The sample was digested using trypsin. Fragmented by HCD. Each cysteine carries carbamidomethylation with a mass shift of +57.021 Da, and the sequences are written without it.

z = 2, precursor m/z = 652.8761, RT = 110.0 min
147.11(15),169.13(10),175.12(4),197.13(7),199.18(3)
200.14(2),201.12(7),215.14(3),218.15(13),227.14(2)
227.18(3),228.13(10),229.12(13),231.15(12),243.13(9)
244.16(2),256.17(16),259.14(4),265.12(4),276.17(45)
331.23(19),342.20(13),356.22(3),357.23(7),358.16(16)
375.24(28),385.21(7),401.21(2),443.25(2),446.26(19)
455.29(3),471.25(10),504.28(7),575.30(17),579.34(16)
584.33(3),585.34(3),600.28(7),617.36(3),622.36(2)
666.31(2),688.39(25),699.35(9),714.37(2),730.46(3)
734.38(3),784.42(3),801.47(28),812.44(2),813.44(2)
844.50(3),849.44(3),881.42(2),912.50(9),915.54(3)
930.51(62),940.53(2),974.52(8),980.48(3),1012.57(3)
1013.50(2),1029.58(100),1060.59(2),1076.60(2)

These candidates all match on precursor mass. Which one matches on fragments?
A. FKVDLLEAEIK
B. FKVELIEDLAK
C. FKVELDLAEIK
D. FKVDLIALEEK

B - FKVELIEDLAK. Ion types: b and y; matched: 6 for A, 15 for B, 10 for C and 6 for D.

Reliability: near certain
Fragment assignments: 147.11 = y1 | 199.18 = int. LI-CO | 200.14 = y2-H2O | 201.12 = y2-NH3 | 215.14 = int. EL-CO | 218.15 = y2 | 227.18 = int. LI | 229.12 = int. VE | 243.13 = int. EL | 259.14 = b2-NH3 | 276.17 = b2 | 331.23 = y3 | 342.20 = int. VEL | 356.22 = int. ELI | 357.23 = b3-H2O | 358.16 = int. IED | 375.24 = b3 | 446.26 = y4 | 455.29 = int. VELI | 471.25 = int. LIED | 504.28 = b4 | 575.30 = y5 | 579.34 = y10++ | 617.36 = b5 | 688.39 = y6 | 801.47 = y7 | 912.50 = y8-H2O | 930.51 = y8 | 974.52 = b8 | 1029.58 = y9